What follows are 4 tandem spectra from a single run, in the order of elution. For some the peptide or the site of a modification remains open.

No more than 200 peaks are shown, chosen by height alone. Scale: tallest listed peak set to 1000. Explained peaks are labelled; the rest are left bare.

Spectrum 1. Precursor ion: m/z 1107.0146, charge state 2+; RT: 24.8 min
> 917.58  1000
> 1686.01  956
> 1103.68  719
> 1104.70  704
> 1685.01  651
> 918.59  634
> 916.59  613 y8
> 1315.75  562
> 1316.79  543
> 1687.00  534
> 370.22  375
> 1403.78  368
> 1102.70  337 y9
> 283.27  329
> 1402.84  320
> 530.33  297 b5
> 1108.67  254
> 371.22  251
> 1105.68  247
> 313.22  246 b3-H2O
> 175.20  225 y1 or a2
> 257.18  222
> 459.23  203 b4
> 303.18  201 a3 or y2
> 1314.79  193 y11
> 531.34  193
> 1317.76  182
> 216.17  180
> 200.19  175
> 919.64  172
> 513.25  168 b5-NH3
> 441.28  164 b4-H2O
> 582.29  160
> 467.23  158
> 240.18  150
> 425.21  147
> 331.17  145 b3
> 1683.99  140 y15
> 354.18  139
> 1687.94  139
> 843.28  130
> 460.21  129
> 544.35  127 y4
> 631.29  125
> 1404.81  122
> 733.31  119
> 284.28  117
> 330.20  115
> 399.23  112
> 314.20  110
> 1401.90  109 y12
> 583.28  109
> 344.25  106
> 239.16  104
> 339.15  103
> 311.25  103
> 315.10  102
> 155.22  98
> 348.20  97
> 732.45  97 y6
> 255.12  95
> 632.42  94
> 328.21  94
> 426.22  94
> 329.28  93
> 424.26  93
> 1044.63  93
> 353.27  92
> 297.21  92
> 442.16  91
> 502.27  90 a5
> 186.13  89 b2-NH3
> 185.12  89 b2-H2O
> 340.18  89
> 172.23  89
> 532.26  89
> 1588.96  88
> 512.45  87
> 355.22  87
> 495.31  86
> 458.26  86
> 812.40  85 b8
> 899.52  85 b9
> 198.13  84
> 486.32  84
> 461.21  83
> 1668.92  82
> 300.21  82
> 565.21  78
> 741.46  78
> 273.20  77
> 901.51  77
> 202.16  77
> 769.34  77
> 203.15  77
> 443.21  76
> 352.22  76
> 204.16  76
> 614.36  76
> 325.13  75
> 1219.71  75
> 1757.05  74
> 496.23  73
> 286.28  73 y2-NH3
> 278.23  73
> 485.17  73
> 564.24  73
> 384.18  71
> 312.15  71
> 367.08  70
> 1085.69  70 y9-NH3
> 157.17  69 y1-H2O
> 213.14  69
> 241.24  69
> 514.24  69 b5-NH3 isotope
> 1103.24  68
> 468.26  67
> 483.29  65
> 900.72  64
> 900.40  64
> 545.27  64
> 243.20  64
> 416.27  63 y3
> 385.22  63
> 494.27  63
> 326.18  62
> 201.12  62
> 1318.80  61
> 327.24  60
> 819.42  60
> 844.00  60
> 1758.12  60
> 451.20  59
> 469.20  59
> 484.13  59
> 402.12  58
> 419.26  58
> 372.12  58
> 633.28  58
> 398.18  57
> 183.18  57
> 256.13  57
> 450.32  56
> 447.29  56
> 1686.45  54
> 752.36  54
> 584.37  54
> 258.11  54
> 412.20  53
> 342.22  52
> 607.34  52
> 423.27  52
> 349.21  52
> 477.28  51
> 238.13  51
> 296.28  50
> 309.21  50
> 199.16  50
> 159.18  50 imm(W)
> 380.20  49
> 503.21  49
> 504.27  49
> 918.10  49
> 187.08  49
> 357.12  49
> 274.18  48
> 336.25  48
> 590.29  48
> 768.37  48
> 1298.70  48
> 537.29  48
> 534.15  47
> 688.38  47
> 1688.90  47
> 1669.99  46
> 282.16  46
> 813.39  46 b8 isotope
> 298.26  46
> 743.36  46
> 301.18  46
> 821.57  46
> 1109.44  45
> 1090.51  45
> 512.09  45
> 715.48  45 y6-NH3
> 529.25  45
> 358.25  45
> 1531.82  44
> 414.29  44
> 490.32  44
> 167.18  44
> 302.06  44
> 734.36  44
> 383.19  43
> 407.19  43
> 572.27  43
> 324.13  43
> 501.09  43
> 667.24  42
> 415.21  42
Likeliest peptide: N(+0.98)SQQAPGQSPDWPSTSQIQR
Match probability: 0.90
Alternative assignments: NSQ(+0.98)QAPGQSPDWPSTSQIQR, 0.05
Too few site-determining ions to place the modification firmly.
Modifications: deamidation on N1; Neutral mass: 2212.015 Da; Stretches of unproven order: N1-Q3, P6-Q8, P10-D11, P13-S14, T15-S16, I18-R20

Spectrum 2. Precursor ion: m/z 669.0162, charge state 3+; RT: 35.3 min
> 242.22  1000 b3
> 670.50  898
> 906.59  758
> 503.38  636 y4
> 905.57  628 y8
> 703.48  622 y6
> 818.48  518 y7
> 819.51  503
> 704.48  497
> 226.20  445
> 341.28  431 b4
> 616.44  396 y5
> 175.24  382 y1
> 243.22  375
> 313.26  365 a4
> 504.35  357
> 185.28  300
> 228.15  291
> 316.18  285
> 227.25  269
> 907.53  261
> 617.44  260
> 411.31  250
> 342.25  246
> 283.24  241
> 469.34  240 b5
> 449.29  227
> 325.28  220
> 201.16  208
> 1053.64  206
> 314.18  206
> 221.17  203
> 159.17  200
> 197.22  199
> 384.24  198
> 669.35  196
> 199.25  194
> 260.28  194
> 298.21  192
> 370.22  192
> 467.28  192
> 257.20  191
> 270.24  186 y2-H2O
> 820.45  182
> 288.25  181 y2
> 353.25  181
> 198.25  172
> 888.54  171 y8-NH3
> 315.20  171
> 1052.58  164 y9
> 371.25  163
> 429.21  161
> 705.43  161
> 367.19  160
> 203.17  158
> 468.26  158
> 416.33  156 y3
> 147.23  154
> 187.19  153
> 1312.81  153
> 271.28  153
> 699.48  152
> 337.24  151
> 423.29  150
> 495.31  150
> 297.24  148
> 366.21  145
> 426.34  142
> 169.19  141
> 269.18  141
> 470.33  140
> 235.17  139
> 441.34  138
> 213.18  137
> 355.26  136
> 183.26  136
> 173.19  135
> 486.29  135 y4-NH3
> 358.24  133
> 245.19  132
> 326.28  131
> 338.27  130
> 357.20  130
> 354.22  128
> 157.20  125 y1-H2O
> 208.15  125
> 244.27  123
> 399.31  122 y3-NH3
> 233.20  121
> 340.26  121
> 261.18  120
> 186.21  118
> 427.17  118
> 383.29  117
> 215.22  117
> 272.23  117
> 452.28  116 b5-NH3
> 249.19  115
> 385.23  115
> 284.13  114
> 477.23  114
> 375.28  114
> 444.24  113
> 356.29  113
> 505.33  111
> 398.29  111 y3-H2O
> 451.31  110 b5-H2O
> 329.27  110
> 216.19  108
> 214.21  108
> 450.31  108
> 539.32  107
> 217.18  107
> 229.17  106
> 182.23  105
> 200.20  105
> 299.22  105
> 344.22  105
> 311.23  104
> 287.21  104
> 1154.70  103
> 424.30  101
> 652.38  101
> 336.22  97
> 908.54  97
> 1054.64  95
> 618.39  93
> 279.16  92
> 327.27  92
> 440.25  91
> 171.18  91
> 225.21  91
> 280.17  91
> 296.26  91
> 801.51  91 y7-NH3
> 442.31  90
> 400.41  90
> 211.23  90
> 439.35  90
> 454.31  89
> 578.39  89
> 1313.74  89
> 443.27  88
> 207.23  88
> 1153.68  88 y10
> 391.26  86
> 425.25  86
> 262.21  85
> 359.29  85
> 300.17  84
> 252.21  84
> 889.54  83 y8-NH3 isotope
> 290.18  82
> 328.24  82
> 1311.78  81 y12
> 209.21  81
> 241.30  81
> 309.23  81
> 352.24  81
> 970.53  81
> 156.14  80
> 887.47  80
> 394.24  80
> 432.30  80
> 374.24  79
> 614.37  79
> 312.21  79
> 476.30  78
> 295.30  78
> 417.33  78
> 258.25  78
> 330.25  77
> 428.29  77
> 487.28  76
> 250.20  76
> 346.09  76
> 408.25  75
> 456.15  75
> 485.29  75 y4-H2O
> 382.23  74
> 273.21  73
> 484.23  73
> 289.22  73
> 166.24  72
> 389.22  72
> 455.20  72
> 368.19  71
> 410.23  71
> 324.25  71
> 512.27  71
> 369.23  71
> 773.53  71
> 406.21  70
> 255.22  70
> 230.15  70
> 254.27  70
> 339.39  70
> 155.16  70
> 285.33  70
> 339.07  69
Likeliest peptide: AGLVQPQGTTFSN(+0.98)SISQLR
Match probability: 0.95
Modifications: deamidation on N13; Neutral mass: 2004.027 Da; Stretches of unproven order: A1-L3, P6-Q7, G8-T9

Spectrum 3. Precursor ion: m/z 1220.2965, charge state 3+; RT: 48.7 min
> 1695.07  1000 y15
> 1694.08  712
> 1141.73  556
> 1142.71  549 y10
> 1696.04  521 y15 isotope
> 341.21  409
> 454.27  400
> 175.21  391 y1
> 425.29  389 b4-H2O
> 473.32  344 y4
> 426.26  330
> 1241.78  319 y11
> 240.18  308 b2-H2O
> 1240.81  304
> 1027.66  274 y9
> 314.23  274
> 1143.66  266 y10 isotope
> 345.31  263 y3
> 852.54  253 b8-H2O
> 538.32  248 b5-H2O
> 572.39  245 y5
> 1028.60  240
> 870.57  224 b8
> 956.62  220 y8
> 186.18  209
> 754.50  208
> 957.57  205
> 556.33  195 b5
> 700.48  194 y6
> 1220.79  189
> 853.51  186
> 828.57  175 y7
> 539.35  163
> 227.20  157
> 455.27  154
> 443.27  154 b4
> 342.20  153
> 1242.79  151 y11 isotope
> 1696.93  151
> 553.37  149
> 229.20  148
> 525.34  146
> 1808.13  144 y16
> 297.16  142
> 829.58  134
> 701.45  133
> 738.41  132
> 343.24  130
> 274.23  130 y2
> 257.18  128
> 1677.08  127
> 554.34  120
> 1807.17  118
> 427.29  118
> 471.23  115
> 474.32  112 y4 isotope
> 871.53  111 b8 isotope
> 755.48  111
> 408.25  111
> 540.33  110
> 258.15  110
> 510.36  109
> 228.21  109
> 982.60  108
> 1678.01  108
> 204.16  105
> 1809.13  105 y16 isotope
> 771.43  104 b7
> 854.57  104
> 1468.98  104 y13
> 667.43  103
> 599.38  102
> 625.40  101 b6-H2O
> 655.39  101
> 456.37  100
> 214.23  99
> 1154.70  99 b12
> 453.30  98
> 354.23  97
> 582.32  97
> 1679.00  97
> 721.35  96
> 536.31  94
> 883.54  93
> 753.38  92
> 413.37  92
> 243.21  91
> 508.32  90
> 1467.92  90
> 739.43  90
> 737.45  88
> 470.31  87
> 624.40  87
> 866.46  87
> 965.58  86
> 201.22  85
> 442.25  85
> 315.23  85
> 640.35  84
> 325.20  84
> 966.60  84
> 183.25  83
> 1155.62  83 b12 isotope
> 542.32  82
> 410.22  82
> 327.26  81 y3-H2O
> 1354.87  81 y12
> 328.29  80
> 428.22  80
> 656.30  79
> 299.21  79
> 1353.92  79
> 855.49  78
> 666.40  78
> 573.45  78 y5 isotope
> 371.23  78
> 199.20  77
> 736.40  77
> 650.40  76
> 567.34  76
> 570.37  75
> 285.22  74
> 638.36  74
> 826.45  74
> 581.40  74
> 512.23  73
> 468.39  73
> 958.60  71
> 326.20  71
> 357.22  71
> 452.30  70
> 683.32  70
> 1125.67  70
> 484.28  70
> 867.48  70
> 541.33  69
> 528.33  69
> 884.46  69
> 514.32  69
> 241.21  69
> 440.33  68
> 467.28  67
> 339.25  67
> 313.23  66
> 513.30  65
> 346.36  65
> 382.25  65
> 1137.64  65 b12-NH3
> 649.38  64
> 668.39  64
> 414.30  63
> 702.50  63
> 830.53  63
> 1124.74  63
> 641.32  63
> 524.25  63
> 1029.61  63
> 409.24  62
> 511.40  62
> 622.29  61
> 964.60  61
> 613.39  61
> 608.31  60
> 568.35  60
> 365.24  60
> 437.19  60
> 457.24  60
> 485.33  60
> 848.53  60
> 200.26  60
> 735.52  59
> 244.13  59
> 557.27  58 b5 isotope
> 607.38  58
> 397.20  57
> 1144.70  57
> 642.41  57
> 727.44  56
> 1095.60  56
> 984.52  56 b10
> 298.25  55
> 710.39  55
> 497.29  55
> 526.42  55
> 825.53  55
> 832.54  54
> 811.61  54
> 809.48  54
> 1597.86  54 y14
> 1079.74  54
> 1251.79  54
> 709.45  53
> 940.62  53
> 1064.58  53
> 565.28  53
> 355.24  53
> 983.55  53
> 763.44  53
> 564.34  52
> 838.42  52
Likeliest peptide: EQGQISQVGGGIQQNVEVLPENLVN(+0.98)AQQQVQAVR
Match probability: 0.25
Alternative assignments: EQGQISQVGGGIQQNVEVLPEN(+0.98)LVNAQQQVQAVR, 0.25; EQGQISQVGGGIQQN(+0.98)VEVLPENLVNAQQQVQAVR, 0.15; EQGQISQVGGGIQQNVEVLPENLVNAQ(+0.98)QQVQAVR, 0.10
Too few site-determining ions to place the modification firmly.
Neutral mass: 3657.868 Da

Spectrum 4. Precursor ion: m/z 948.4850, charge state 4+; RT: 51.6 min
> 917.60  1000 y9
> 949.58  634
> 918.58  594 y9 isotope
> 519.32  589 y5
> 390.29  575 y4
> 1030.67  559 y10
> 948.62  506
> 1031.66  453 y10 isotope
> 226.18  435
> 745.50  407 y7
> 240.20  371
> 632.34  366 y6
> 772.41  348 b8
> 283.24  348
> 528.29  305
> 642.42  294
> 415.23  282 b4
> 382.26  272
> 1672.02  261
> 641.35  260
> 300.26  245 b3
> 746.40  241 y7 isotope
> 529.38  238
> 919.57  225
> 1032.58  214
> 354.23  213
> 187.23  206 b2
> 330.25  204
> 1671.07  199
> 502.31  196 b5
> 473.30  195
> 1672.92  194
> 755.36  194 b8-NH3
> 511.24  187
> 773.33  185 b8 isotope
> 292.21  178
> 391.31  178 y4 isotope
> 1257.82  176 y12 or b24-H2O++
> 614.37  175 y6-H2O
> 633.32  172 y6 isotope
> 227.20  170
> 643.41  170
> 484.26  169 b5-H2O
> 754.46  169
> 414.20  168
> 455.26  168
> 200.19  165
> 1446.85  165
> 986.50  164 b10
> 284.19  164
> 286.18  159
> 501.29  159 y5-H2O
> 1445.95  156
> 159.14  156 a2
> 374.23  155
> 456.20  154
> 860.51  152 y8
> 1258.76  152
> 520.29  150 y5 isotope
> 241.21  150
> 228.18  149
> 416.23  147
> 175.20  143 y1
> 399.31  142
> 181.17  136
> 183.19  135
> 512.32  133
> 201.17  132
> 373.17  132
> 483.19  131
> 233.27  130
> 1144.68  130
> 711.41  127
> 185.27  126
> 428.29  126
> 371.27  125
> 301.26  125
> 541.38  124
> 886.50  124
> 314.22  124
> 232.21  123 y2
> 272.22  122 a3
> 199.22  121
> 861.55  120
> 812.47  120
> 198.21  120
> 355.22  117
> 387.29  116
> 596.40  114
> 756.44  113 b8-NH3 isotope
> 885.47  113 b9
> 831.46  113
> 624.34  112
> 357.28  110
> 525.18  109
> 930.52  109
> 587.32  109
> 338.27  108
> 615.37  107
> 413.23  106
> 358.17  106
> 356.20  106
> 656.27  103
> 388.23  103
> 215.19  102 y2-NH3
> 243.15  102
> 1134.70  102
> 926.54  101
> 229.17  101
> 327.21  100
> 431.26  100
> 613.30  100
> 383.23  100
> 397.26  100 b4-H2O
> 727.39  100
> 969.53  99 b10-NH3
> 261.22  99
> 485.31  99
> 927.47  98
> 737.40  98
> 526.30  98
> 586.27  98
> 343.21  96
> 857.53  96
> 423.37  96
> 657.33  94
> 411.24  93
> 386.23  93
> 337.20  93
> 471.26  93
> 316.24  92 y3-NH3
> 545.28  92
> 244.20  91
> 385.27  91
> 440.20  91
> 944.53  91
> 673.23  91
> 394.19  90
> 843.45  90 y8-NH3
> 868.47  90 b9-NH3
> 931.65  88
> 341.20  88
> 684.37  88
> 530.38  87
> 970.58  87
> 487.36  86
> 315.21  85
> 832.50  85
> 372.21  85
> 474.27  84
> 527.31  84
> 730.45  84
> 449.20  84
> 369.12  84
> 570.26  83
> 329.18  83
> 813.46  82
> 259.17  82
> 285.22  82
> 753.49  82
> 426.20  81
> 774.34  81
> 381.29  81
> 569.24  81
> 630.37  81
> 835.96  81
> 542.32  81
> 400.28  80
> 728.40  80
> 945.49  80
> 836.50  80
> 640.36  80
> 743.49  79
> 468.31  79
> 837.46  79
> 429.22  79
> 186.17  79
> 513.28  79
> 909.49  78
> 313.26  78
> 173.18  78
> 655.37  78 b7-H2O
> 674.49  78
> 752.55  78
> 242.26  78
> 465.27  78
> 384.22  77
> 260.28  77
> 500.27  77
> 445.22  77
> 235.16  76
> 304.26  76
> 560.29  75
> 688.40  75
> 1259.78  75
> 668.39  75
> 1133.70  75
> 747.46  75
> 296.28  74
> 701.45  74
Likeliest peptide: DAIDSGNVITPQGVFLSLYQPQGMNILGDLIEGTGR via the M+2 peak
Match probability: 0.95
Modifications: none; Neutral mass: 3789.911 Da (M+2 peak); Stretches of unproven order: D1-A2, G6-V8, P11-I26, G33-T34

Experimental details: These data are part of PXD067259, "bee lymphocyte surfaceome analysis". Taxonomy: Apis mellifera. Recorded for this sample: material: hemocytes; extract: cell-surface tryptic shaving peptides. Proteolytic enzyme: trypsin. Fragment spectra were generated by HCD and measured on Orbitrap Exploris 240. Low-resolution MS/MS; allow 0.5 m/z on fragment masses.